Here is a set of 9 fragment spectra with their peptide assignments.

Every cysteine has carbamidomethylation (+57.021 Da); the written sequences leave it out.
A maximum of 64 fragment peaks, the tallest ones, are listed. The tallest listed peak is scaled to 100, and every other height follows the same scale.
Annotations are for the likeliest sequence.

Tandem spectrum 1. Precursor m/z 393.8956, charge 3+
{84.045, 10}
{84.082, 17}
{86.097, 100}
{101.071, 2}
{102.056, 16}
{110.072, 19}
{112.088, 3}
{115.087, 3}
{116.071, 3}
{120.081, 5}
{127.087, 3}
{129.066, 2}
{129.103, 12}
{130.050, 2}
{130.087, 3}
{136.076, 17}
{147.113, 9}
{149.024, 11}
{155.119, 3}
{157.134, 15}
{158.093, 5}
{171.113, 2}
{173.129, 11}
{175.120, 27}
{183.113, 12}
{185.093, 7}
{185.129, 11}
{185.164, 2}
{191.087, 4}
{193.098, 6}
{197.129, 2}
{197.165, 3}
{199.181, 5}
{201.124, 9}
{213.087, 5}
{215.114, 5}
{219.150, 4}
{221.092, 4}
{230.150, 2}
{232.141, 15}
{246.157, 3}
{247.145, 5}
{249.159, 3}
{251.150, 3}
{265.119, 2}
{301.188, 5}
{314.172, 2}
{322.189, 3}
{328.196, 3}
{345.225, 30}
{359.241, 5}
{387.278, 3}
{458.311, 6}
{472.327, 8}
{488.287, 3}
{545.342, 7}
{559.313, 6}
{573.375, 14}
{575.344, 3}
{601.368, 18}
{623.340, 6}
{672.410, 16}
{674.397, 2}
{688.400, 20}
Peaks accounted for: [(175.120, "y1 +R"), (232.141, "y2 +G"), (345.225, "y3 +I"), (458.311, "y4 +L"), (545.342, "y5 +S"), (158.093, "y1-17"), (215.114, "y2-17"), (328.196, "y3-17"), (488.287, "b4-18"), (84.045, "imm. E-18"), (84.082, "imm. K-17"), (86.097, "imm. L/I"), (102.056, "imm. E"), (112.088, "imm. R-17"), (136.076, "imm. Y")]
Rank 1: KLYTESLIGR
Posterior probability: 99%
Other contenders: n/a
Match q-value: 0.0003
Protein's organism: Streptomyces rimosus
Order not fixed by the main ion series: K1-E5

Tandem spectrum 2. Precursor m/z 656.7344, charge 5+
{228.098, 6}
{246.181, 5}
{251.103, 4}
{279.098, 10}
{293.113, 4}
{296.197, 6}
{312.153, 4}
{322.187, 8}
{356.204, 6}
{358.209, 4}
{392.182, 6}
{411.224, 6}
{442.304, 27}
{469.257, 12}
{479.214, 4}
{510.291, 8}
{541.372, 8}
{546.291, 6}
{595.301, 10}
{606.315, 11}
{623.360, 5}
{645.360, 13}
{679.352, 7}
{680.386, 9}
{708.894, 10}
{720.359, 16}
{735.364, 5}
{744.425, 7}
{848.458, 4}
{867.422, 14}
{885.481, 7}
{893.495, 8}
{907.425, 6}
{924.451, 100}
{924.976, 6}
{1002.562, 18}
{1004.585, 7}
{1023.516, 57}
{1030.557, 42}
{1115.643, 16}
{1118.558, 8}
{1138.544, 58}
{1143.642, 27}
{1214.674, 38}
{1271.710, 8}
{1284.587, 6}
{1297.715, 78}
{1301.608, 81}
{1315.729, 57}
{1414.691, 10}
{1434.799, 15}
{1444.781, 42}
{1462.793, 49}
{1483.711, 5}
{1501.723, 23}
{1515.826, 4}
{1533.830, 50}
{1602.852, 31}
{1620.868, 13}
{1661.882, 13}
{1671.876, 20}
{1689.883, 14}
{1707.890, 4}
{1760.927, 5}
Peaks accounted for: [(322.187, "y2 +FR"), (469.257, "y3 +F"), (606.315, "y4 +H"), (720.359, "y5 +N"), (867.422, "y6 +F"), (924.451, "y7 +G"), (1023.516, "y8 +V"), (1138.544, "y9 +D"), (1301.608, "y10 +Y"), (1414.691, "y11 +L"), (1501.723, "y12 +S"), (356.204, "b3 +AQR"), (623.360, "b6 +PGI"), (680.386, "b7 +G"), (893.495, "b10 +VGG"), (1030.557, "b11 +H"), (1143.642, "b12 +I"), (1214.674, "b13 +A"), (1315.729, "b14 +T"), (1462.793, "b15 +F"), (1533.830, "b16 +A"), (1620.868, "b17 +S"), (1707.890, "b18 +S"), (907.425, "y7-17"), (1284.587, "y10-17"), (1483.711, "y12-18"), (1297.715, "b14-18"), (1444.781, "b15-18"), (1515.826, "b16-18"), (1602.852, "b17-18"), (1689.883, "b18-18"), (1760.927, "b19-18"), (924.976, "b20-17^2+"), (1002.562, "a11"), (1115.643, "a12"), (1434.799, "a15"), (251.103, "internal YD-28"), (279.098, "internal YD"), (392.182, "internal LYD"), (479.214, "internal SLYD")]
Rank 1: AQRPGIGVGGHIATFASSASLYDVGFNHFFR
Posterior probability: 99%
Other contenders: n/a
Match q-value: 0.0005
Protein's organism: Streptomyces rimosus
Order not fixed by the main ion series: A1-R3, P4-I6, V8-G10, F30-R31

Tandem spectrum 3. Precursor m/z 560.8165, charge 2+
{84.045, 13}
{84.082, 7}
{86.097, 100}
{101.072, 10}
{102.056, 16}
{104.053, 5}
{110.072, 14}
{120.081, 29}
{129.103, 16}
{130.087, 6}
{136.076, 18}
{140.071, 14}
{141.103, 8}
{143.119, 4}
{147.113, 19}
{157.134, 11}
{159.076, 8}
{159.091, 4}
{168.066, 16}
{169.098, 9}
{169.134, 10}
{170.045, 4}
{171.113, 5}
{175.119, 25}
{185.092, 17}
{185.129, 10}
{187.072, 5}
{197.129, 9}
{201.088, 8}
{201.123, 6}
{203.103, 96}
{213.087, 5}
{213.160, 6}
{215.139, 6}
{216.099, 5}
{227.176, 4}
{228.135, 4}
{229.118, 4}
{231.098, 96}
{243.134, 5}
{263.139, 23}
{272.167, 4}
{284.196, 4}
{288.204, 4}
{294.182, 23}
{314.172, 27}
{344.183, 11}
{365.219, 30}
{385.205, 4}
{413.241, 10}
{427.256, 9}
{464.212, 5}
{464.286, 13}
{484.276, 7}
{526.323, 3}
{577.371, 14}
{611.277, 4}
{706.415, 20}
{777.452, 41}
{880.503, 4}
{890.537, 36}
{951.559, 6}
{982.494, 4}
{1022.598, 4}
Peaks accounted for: [(147.113, "y1 +K"), (294.182, "y2 +F"), (365.219, "y3 +A"), (464.286, "y4 +V"), (577.371, "y5 +L"), (706.415, "y6 +E"), (777.452, "y7 +A"), (890.537, "y8 +L"), (231.098, "b2 +TE"), (344.183, "b3 +L"), (129.103, "y1-18"), (130.087, "y1-17"), (213.087, "b2-18"), (203.103, "a2"), (143.119, "internal VA-28"), (157.134, "internal LA-28"), (171.113, "internal VA"), (185.129, "internal LA"), (201.088, "internal AE"), (213.160, "internal LV"), (215.139, "internal EL-28"), (243.134, "internal EL"), (284.196, "internal LVA"), (314.172, "internal ELA"), (413.241, "internal AELV"), (427.256, "internal LAEL"), (84.045, "imm. E-18"), (84.082, "imm. K-17"), (86.097, "imm. L/I"), (102.056, "imm. E"), (120.081, "imm. F")]
Rank 1: TELAELVAFK
Posterior probability: 99%
Other contenders: n/a
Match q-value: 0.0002
Protein's organism: Streptomyces rimosus
Order not fixed by the main ion series: T1-E2

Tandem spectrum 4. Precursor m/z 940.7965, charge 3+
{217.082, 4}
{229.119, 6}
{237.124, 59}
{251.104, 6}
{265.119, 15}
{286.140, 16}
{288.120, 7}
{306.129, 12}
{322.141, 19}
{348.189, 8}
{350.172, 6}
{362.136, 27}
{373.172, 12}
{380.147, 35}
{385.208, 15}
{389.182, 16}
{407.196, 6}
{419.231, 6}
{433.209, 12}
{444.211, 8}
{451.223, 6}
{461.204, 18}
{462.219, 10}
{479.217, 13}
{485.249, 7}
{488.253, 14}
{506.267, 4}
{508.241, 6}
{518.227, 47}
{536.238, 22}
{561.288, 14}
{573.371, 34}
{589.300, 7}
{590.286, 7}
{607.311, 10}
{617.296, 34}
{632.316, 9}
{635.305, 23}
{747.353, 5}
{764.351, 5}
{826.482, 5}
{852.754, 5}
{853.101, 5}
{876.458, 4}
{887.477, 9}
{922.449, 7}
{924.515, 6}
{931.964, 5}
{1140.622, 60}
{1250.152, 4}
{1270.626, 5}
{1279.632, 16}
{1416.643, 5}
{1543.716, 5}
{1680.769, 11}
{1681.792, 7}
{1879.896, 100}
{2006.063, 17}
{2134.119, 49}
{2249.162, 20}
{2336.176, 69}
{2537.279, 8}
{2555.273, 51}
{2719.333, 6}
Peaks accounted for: [(348.189, "y4"), (485.249, "y5 +H"), (632.316, "y6 +F"), (887.477, "y9 +GVV"), (1140.622, "y12 +PGV"), (2006.063, "y20"), (2134.119, "y22 +GA"), (2249.162, "y23 +D"), (2719.333, "y27"), (265.119, "b2 +TY"), (322.141, "b3 +G"), (1543.716, "b15"), (1680.769, "b16 +H"), (237.124, "a2")]
Rank 1: TYGYSDGATTTRPTAHPGVGVVFHSGGK
Posterior probability: 90%
Other contenders: n/a
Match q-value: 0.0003
Protein's organism: Streptomyces rimosus
Order not fixed by the main ion series: Y4-S5, G7-A8, T9-A15, P17-V19, G20-V22, S25-K28

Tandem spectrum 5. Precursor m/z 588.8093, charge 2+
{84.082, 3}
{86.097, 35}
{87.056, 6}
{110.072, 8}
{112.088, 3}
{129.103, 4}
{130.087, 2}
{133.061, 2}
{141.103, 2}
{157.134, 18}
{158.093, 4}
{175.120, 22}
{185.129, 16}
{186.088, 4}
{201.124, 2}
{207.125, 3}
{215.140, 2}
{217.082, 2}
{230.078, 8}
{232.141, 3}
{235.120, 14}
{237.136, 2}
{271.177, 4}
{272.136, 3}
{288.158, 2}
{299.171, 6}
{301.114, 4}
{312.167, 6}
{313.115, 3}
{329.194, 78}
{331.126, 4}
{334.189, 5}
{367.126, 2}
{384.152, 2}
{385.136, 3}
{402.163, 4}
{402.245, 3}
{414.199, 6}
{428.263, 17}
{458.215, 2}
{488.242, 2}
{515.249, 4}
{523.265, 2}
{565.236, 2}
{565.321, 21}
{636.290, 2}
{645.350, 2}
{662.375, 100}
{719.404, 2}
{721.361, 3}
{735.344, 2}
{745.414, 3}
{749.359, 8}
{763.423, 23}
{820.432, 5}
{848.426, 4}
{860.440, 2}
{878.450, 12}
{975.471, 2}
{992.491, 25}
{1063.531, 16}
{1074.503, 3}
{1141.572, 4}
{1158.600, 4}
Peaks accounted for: [(175.120, "y1 +R"), (232.141, "y2 +G"), (329.194, "y3 +P"), (428.263, "y4 +V"), (565.321, "y5 +H"), (662.375, "y6 +P"), (763.423, "y7 +T"), (878.450, "y8 +D"), (992.491, "y9 +N"), (1063.531, "y10 +A"), (185.129, "b2 +LA"), (299.171, "b3 +N"), (414.199, "b4 +D"), (515.249, "b5 +T"), (749.359, "b7 +PH"), (848.426, "b8 +V"), (158.093, "y1-17"), (312.167, "y3-17"), (645.350, "y6-17"), (745.414, "y7-18"), (860.440, "y8-18"), (975.471, "y9-17"), (488.242, "y9-17^2+"), (523.265, "y10-18^2+"), (157.134, "a2"), (271.177, "a3"), (721.361, "a7"), (820.432, "a8"), (186.088, "internal AN"), (207.125, "internal PH-28"), (217.082, "internal DT"), (230.078, "internal ND"), (235.120, "internal PH"), (237.136, "internal HV"), (301.114, "internal AND"), (313.115, "internal NDT-18"), (331.126, "internal NDT"), (334.189, "internal PHV"), (402.163, "internal ANDT"), (86.097, "imm. L/I"), (87.056, "imm. N"), (110.072, "imm. H"), (112.088, "imm. R-17")]
Rank 1: LANDTPHVPGR
Posterior probability: 99%
Other contenders: n/a
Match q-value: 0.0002
Protein's organism: Streptomyces rimosus
Order not fixed by the main ion series: none

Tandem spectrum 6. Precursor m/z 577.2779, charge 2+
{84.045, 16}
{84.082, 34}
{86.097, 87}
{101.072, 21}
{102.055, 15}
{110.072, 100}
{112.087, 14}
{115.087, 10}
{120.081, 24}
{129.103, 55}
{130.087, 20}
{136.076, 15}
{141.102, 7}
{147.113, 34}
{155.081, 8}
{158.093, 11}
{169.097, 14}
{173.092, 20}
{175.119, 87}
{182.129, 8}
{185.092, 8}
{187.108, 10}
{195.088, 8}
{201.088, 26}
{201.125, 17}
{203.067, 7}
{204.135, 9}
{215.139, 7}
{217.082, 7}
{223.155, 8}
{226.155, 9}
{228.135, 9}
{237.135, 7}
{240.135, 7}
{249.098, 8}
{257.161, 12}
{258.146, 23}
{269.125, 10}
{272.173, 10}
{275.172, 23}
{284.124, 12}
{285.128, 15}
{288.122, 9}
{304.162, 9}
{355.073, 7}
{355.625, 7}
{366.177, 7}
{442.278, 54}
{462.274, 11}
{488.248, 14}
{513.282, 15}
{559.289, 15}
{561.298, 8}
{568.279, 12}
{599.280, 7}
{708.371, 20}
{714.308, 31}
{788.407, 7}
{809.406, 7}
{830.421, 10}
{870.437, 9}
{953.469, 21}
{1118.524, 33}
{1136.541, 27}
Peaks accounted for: [(175.119, "y1 +R"), (561.298, "y5"), (708.371, "y6 +F"), (953.469, "y9 +ASS"), (201.088, "b2 +AE"), (158.093, "y1-17"), (173.092, "a2"), (568.279, "precursor-18^2+"), (84.045, "imm. E-18"), (102.055, "imm. E"), (112.087, "imm. R-17"), (120.081, "imm. F")]
Rank 1: AEASSFTVADR
Posterior probability: 90%
Other contenders: n/a
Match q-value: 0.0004
Protein's organism: Streptomyces rimosus
Order not fixed by the main ion series: A1-E2, A3-S5, T7-D10

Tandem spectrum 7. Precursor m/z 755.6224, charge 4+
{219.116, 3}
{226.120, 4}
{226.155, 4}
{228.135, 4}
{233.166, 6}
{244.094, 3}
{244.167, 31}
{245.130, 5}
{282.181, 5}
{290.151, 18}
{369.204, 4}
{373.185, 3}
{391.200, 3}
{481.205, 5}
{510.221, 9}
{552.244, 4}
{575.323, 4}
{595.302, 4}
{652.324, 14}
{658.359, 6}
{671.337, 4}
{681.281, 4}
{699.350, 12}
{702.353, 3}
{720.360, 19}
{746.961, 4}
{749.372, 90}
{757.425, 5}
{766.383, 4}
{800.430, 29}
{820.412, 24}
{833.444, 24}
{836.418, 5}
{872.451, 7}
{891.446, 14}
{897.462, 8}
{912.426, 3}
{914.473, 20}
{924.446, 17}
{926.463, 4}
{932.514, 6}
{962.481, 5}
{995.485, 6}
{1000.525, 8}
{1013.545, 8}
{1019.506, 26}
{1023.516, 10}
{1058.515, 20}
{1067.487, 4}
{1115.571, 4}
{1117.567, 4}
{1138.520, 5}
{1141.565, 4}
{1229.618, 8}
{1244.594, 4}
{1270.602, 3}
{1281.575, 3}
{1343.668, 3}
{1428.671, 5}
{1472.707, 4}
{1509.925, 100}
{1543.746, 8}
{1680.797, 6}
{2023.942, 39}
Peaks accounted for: [(369.204, "y3 +HGR"), (595.302, "y5 +PE"), (652.324, "y6 +G"), (749.372, "y7 +P"), (820.412, "y8 +A"), (891.446, "y9 +A"), (962.481, "y10 +A"), (1019.506, "y11 +G"), (290.151, "b3 +AAF"), (226.120, "internal APG"), (228.135, "internal AVG"), (481.205, "internal DHDL")]
Rank 1: AAFLSAEGTANDHDLGLFAVGAAAPGPEHGR
Posterior probability: 90%
Other contenders: n/a
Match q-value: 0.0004
Protein's organism: Streptomyces rimosus
Order not fixed by the main ion series: A1-F3, L4-V20, P27-E28, H29-R31

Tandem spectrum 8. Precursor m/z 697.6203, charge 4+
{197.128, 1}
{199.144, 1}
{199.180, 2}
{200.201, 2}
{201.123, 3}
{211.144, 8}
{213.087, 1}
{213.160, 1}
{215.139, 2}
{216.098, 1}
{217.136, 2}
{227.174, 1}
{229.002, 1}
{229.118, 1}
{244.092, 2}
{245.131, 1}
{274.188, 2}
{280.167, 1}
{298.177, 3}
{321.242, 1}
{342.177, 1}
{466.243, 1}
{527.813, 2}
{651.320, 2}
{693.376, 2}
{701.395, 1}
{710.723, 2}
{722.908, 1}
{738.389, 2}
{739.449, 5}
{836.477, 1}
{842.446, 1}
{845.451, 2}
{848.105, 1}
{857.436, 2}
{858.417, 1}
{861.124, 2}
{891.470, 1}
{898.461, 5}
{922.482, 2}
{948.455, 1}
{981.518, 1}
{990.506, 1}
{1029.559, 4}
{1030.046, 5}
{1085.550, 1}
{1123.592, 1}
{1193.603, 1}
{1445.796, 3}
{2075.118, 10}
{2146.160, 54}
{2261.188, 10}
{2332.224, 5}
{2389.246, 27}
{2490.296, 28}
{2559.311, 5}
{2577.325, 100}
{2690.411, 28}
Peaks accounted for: [(739.449, "y7"), (722.908, "y13^2+"), (2075.118, "y18"), (2146.160, "y19 +A"), (2261.188, "y20 +D"), (2332.224, "y21 +A"), (2389.246, "y22 +G"), (2490.296, "y23 +T"), (2577.325, "y24 +S"), (2690.411, "y25 +L"), (211.144, "b2 +PL"), (298.177, "b3 +S"), (342.177, "y3-17"), (1029.559, "y18-17^2+"), (2559.311, "y24-18"), (280.167, "b3-18"), (197.128, "internal VP"), (201.123, "internal LS"), (244.092, "internal GAD")]
Rank 1: PLSTGADAPTFERPGFTFRPLAVPSR
Posterior probability: 90%
Other contenders: n/a
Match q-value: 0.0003
Protein's organism: Streptomyces rimosus
Order not fixed by the main ion series: P9-R13, P14-R19, P20-R26

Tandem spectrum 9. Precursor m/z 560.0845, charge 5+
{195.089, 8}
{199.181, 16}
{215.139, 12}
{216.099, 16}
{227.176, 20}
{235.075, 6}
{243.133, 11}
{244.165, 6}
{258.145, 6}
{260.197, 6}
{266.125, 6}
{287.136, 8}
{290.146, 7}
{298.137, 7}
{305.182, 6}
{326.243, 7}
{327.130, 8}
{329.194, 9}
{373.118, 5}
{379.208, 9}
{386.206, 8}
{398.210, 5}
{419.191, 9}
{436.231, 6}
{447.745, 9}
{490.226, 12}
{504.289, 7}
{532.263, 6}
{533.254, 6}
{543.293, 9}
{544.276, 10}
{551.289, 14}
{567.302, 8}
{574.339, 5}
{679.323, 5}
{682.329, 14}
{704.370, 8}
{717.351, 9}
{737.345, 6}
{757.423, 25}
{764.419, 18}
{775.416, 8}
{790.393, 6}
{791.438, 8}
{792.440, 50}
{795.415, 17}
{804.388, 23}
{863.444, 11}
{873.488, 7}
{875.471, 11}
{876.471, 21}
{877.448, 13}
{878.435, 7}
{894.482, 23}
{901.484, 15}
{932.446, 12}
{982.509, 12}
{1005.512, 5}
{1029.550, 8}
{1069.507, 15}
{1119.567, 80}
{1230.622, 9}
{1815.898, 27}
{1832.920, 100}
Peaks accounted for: [(290.146, "y2 +DR"), (419.191, "y3 +E"), (490.226, "y4 +A"), (717.351, "y6 +NL"), (804.388, "y7 +S"), (932.446, "y8 +Q"), (1069.507, "y9 +H"), (790.393, "y13^2+"), (1832.920, "y15 +PR"), (551.289, "b6"), (1815.898, "y15-17"), (266.125, "internal GHA"), (327.130, "internal NDP"), (379.208, "internal IHQ"), (386.206, "internal SNLA"), (764.419, "internal PRPHYI")]
Rank 1: TALGHALANDPRPHYIHQSNLAEDR
Posterior probability: 90%
Other contenders: n/a
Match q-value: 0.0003
Protein's organism: Streptomyces rimosus
Order not fixed by the main ion series: T1-A6, L7-D10, P11-R12, P13-I16, N20-L21, D24-R25

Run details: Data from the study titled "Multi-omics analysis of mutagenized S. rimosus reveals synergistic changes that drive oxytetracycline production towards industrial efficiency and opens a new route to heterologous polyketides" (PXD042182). The sample was taken from Streptomyces rimosus subsp. rimosus. Digestion enzyme: trypsin. Mass spectrometer used: Q Exactive HF. Note that fragments of known charge are reported as if singly charged.